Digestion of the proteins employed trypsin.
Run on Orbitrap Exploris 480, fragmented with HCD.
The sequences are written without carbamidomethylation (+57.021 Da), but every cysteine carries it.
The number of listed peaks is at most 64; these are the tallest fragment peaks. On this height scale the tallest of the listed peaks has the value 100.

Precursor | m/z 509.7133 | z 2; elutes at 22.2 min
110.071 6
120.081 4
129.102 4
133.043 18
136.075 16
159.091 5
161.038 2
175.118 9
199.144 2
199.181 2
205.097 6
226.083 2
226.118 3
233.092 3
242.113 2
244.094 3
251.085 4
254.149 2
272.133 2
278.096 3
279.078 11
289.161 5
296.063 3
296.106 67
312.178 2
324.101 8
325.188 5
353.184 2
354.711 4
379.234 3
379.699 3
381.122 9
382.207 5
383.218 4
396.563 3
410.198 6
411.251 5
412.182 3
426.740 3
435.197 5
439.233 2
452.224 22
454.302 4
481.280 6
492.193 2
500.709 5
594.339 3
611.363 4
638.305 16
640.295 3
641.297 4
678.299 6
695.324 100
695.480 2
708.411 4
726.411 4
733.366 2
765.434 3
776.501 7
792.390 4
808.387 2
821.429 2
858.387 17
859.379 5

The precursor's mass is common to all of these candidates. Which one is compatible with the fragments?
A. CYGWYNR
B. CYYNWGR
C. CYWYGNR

Answer: A
Count the b and y ions that match: 8 for A, 4 for B and 5 for C.

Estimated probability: 99%
Peak identities:
  175.118 y1 +R
  289.161 y2 +N
  452.224 y3 +Y
  638.305 y4 +W
  695.324 y5 +G
  858.387 y6 +Y
  324.101 b2 +CY
  381.122 b3 +G
  272.133 y2-NH3
  435.197 y3-NH3
  678.299 y5-NH3
  133.043 a1
  296.106 a2
  500.709 precursor-H2O++
  136.075 imm Y
  159.091 imm W